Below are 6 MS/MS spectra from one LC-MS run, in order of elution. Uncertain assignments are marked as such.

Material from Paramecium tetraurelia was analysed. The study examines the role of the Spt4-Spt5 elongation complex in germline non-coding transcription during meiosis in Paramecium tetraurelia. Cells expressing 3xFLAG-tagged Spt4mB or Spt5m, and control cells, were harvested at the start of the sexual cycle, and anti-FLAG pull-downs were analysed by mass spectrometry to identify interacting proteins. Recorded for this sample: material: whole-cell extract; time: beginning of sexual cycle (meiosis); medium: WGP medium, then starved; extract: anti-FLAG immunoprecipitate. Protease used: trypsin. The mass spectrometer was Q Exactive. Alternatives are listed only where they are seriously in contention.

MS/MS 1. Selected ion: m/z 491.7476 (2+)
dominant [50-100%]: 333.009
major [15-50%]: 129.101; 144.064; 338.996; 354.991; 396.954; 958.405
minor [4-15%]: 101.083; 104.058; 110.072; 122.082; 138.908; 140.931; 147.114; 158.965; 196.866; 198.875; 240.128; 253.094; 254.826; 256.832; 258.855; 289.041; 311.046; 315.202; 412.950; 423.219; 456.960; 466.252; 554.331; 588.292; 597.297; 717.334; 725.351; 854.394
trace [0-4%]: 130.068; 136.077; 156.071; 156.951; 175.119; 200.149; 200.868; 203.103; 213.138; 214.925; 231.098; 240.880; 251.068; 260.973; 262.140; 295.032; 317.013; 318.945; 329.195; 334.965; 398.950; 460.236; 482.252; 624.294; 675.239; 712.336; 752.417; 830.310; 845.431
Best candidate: KEQMPGRH
Est. probability: 85%
Modifications: none
Backbone bonds with an ion: 4 of 7
Measured neutral mass: 981.481 Da
Order not shown by the fragments: P5-H8
Marked peaks:
466.25 y4+
597.30 y5+
725.35 y6+
854.39 y7+
110.07 imm. H

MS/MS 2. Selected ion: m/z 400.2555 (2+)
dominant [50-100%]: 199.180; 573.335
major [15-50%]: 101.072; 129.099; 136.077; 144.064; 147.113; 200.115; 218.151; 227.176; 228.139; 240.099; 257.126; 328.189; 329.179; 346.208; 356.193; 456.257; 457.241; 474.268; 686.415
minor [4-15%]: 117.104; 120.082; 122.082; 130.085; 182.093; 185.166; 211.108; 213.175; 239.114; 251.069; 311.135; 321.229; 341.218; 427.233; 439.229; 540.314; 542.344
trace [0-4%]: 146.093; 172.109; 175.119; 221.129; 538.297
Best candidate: ILVQQAK
Est. probability: 98%
Modifications: none
Backbone bonds with an ion: 6 of 6
Measured neutral mass: 798.496 Da
Order not shown by the fragments: none
Marked peaks:
147.11 y1+
218.15 y2+
346.21 y3+
474.27 y4+
573.34 y5+
686.42 y6+
227.18 b2+
130.09 y1-NH3+
329.18 y3-NH3+
456.26 y4-H2O+
457.24 y4-NH3+
199.18 a2+
257.13 QQ internal
341.22 LVQ internal
356.19 VQQ internal
427.23 VQQA internal
101.07 imm. Q

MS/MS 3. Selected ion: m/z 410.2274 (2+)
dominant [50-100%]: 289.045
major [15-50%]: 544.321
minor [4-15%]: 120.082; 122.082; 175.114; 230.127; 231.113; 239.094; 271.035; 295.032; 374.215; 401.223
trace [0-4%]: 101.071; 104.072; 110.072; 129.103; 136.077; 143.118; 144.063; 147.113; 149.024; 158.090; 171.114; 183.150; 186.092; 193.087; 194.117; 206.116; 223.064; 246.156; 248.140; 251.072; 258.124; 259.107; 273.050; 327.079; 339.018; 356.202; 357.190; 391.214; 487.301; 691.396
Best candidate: QFGLQAR
Est. probability: 95%
Modifications: none
Backbone bonds with an ion: 5 of 6
Measured neutral mass: 818.440 Da
Order not shown by the fragments: A6-R7
Marked peaks:
246.16 y2+
374.22 y3+
487.30 y4+
544.32 y5+
691.40 y6+
158.09 y1-NH3+
356.20 y3-H2O+
357.19 y3-NH3+
258.12 b2-H2O+
259.11 b2-NH3+
101.07 a1+
248.14 a2+
401.22 parent-H2O++
120.08 imm. F

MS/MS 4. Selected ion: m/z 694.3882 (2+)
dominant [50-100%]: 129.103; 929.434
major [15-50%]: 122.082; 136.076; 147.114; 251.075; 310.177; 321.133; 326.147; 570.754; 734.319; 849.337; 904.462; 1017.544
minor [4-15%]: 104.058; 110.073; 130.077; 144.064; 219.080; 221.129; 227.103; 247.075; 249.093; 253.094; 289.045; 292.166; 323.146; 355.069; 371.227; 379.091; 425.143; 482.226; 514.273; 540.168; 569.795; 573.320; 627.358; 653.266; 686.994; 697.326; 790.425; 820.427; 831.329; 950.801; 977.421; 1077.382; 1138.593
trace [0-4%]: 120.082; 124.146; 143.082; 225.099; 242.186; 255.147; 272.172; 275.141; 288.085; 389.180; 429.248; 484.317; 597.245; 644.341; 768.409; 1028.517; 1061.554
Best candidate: (ac)-SLKLNYIAGNPR
Est. probability: 90%
Modifications: acetylation on the N-terminus
Backbone bonds with an ion: 7 of 11
Measured neutral mass: 1386.762 Da
Order not shown by the fragments: S1-L2, A8-N10, P11-R12
Marked peaks:
272.17 y2+
514.27 y5+
627.36 y6+
790.43 y7+
904.46 y8+
1017.54 y9+
573.32 y10++
371.23 b3+
484.32 b4+
255.15 y2-NH3+
429.25 b7-NH3++
136.08 imm. Y

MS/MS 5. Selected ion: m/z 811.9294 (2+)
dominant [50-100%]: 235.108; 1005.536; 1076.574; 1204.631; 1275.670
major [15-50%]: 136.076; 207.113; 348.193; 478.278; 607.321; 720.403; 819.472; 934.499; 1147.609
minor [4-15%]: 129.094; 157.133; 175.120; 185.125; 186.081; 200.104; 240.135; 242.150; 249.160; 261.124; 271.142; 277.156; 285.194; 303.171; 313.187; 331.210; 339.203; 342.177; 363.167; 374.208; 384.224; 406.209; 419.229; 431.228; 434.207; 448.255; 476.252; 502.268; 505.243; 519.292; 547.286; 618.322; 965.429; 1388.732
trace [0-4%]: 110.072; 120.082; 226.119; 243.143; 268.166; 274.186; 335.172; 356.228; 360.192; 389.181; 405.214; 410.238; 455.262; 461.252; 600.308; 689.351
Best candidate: no reliable match
Measured neutral mass: 1621.844 Da

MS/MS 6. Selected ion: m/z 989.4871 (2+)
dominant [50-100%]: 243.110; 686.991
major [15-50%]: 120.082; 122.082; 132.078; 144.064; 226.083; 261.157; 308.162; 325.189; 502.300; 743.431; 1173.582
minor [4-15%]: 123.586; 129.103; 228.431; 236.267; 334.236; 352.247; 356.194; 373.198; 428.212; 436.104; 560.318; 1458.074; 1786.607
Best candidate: NQLNSFTDWEQLLQNK
Est. probability: 90%
Modifications: none
Backbone bonds with an ion: 4 of 15
Measured neutral mass: 1976.960 Da
Order not shown by the fragments: N1-Q2, N4-L12, L13-Q14, N15-K16
Marked peaks:
261.16 y2+
502.30 y4+
243.11 b2+
356.19 b3+
129.10 y1-H2O+
226.08 b2-NH3+
120.08 imm. F